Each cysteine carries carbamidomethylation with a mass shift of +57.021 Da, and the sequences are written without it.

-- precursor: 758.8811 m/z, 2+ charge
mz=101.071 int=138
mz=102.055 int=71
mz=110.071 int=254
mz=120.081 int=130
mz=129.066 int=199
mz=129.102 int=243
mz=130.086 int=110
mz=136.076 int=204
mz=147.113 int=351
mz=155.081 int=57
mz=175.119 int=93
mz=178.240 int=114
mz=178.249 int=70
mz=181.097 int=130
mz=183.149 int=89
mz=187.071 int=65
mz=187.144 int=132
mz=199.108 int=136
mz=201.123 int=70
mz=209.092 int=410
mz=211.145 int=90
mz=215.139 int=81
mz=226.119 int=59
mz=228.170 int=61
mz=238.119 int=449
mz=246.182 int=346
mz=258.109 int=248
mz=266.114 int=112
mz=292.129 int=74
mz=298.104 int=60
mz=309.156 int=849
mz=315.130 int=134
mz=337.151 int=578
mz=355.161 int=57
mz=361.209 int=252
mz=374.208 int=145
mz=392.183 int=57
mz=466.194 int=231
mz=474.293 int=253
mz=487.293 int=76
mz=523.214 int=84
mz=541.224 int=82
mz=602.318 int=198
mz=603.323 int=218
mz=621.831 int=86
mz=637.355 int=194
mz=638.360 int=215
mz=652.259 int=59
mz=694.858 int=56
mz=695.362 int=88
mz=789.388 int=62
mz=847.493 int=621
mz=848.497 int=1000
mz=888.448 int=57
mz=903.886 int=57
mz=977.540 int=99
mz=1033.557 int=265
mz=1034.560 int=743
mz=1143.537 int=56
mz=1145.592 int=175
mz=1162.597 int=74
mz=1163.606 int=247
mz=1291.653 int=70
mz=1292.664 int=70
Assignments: {"y1": 147.11, "y2": 246.18, "y3": 361.21, "y4": 474.29, "y5": 637.36, "y7": 847.49, "y9": 1033.56, "y10": 1162.60, "b4": 355.16, "b6": 541.22, "y1-18": 129.10, "y1-17": 130.09, "y2-18": 228.17, "b2-18": 209.09, "b3-18": 266.11, "b4-18": 337.15, "b5-18": 466.19, "b6-18": 523.21, "b7-18": 652.26, "a1": 102.06, "a2": 199.11, "int PGA": 226.12, "int GAE": 258.11, "int GAEG": 315.13, "int PLY": 374.21, "int YLD": 392.18, "int PLYL": 487.29, "int PLYLD": 602.32, "imm(Y)": 136.08}
Candidate sequences:
#1 EPGAEGEPLYLDVK: 0.99
Modified residues: none
Elemental formula: C68H105N15O24
Error: +1.3 ppm
Matched intensity: 47%
Bonds covered: 9 of 13

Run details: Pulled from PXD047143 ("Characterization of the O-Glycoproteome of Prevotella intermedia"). Source organism: Prevotella intermedia ATCC 25611 = DSM 20706. Sample conditions: strain: ATCC 25611. The sample was digested using trypsin. MS instrument: Orbitrap Fusion Lumos | fragmentation: HCD.